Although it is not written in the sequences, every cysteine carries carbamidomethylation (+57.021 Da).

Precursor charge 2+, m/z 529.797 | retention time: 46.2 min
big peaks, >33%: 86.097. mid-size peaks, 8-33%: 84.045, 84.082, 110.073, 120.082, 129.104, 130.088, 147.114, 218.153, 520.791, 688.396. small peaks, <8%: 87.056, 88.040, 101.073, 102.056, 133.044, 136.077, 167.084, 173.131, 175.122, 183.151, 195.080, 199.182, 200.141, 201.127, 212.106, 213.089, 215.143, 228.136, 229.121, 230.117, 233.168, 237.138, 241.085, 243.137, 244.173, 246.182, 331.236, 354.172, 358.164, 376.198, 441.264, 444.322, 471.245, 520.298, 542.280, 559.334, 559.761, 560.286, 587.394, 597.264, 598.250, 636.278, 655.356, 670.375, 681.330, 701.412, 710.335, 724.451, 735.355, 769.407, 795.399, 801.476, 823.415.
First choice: QELEDLLAK (0.99)
PTMs: none
Calculated mass: 1057.5655 Da
Intensity explained: 66%
Bonds covered: 6 of 8
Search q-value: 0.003
Neutral mass: 1057.579 Da
Cleavage: one end was not made by the enzyme
Assignments:
84.045,imm. E-H2O
84.082,imm. K-NH3
86.097,imm. L/I
88.040,imm. D
101.073,a(1)
102.056,imm. E
129.104,y(1)-H2O
130.088,y(1)-NH3
147.114,y(1)
200.141,y(2)-H2O
201.127,y(2)-NH3
215.143,internal-EL-CO
218.153,y(2)
229.121,internal-DL
230.117,a(2)
241.085,b(2)-NH3
243.137,internal-EL
331.236,y(3)
354.172,b(3)-NH3
358.164,internal-LED
444.322,y(4)
471.245,internal-LEDL
520.791,prec-H2O++
597.264,b(5)-H2O
598.250,b(5)-NH3
670.375,y(6)-H2O
688.396,y(6)
710.335,b(6)-H2O
801.476,y(7)
823.415,b(7)-H2O

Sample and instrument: The sample was sourced from Homo sapiens. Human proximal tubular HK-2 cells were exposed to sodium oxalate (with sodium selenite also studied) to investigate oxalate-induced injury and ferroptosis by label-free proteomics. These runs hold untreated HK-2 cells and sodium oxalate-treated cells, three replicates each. Urea lysis, FASP trypsin digestion; nanoLC (EASY nLC 1200, 30 cm C18, 150 min gradient) on Q Exactive HF-X, data-dependent acquisition, HCD top 60. Recorded for this sample: strain: HK-2; material: cells; treatment: sodium oxalate. Protease: trypsin. Fragmentation was done with HCD.